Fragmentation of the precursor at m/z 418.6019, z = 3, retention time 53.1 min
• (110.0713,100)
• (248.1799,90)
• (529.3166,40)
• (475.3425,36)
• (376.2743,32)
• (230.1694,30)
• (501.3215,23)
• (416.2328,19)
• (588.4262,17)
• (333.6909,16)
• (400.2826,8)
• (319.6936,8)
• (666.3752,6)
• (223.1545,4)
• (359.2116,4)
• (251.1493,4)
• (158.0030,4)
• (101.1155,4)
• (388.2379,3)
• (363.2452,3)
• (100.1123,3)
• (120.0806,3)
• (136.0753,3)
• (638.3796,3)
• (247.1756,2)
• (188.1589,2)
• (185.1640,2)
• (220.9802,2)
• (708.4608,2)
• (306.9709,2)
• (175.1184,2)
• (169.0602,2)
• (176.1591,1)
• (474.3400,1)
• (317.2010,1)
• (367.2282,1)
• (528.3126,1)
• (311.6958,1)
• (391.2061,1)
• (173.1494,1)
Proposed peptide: (tmt)-EIGHLVK(tmt) 90%; alternatively (tmt)-EGIHLVK(tmt) 5%
PTMs: a TMT 6/10/11-plex tag on the N-terminus and a TMT 6/10/11-plex tag on K7
Molecular formula: C52[13C]8H102N12[15N]2O14
Intensity explained: 66%
Backbone bonds with an ion: 5 of 6
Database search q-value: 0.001
Species: Mus musculus
Measured neutral mass: 1252.784 Da
Fragment annotation, assuming the first: y1+ (376.2743); y2+ (475.3425); y3+ (588.4262); y4++ (363.2452); b1+ (359.2116); b3+ (529.3166); b4+ (666.3752); b4++ (333.6909); y4-NH3+ (708.4608); a3+ (501.3215); a4+ (638.3796); int HL-CO (223.1545); int HL (251.1493); imm(H) (110.0713); intact tag (230.1694)

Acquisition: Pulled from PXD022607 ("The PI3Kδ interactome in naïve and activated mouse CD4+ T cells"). Sample from Mus musculus. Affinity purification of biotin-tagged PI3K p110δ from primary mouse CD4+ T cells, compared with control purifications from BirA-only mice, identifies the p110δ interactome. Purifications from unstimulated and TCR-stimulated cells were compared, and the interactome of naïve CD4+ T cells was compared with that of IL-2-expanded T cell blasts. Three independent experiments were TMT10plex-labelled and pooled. Experimental condition: material: CD4+ T cell blasts; extract: streptavidin affinity purification; mixed: p110δ-AviTag vs control pull-down, unstimulated vs TCR-stimulated. Digestion of the proteins employed trypsin. MS instrument: Q Exactive Plus | fragmentation: HCD.